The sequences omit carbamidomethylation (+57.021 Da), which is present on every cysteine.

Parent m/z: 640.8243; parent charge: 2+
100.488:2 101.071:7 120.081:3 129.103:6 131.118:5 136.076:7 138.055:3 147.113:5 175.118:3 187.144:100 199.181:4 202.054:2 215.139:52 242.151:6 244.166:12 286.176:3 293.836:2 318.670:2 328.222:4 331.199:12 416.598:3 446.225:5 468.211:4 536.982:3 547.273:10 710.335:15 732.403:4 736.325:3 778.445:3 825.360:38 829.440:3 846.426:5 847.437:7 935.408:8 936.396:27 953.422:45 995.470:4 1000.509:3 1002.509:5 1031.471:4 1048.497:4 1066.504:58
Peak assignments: 147.113 y1 +K; 244.166 y2 +P; 331.199 y3 +S; 446.225 y4 +D; 547.273 y5 +T; 710.335 y6 +Y; 825.360 y7 +D; 953.422 y8 +Q; 1066.504 y9 +I; 215.139 b2 +TL; 328.222 b3 +I; 129.103 y1-H2O; 935.408 y8-H2O; 936.396 y8-NH3; 468.211 y8-H2O²⁺; 1048.497 y9-H2O; 187.144 a2; 242.151 int. IQ; 101.071 imm Q; 136.076 imm Y
Sequence: TLIQDYTDSPK
Posterior probability: 0.99
Molecular formula: C56H89N13O21 | Calculated mass: 1279.6296 Da | Precursor mass error: +3.5 ppm | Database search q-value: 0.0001 | Protein's organism: Saccharomyces cerevisiae | Precursor neutral mass: 1279.634 Da

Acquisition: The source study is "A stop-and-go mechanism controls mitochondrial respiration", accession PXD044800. The origin of the sample is Saccharomyces cerevisiae. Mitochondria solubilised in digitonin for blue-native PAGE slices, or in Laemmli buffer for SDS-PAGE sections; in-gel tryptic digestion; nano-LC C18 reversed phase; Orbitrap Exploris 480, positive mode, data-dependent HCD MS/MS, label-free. Sample conditions: material: mitochondria. Digestion: trypsin. Which instrument? Orbitrap Exploris 480.